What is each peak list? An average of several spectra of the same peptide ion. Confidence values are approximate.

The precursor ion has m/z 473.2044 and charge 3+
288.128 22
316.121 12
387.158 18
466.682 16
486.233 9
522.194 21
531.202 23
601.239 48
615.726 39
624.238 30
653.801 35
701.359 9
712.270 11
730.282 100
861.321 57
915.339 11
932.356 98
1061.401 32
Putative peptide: AVWEAMEEC(+57.02)HR (very strong)
PTMs: carbamidomethylation on C9 | Calculated monoisotopic mass: 1416.5915 Da | Explained intensity: 91% | Backbone bonds with an ion: 6 of 10 | Protein: Deoxymugineic acid synthase 1 (DMAS1, B4F9A4) | Taxon: Zea mays
Interpreted peaks:
601.239: y4
730.282: y5
861.321: y6
932.356: y7
466.682: y7++
1061.401: y8
531.202: y8++
624.238: y9++
712.270: y5-H2O
522.194: y8-H2O++
615.726: y9-NH3++
288.128: internal WE-CO
316.121: internal WE
387.158: internal WEA
486.233: internal VWEA

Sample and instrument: The sample under study is from Zea mays. Fragmentation = CID.